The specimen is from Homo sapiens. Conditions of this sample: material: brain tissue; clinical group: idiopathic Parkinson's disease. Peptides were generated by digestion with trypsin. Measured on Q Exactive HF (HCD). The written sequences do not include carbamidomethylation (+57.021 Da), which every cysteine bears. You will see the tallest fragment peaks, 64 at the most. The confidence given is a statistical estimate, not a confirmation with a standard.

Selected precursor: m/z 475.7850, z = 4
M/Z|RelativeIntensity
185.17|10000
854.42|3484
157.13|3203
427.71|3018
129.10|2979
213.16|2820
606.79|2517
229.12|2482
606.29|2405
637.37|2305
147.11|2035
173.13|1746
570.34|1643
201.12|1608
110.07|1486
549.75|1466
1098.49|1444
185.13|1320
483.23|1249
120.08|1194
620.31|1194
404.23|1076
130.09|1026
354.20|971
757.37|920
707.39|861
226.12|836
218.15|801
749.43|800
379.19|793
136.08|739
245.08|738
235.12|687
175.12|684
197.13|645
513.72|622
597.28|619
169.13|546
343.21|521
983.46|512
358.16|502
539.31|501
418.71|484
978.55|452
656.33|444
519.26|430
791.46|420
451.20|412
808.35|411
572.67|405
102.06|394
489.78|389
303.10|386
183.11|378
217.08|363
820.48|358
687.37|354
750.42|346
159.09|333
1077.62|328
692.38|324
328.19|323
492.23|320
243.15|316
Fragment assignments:
157.13 → a2
637.37 → y13^2
570.34 → y6
110.07 → immonium H
185.13 → b2
354.20 → y7^2
707.39 → y7
749.43 → y15-18^2
175.12 → y1
343.21 → y3
539.31 → y11^2
978.55 → y10
572.67 → y17^3
489.78 → y10^2
820.48 → y8
1077.62 → y11
Proposed sequence: ALVTNKPVVSALHGAVPAR [99%]
Elemental formula: C85H146N26O23
Precursor error: +2.9 ppm
Intensity explained: 22%
Bonds covered: 9 of 18
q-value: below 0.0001
Species: Homo sapiens
Residues whose order the peaks leave open: A1-L2, V3-K6, P7-V8, S10-A11, G14-V16, P17-A18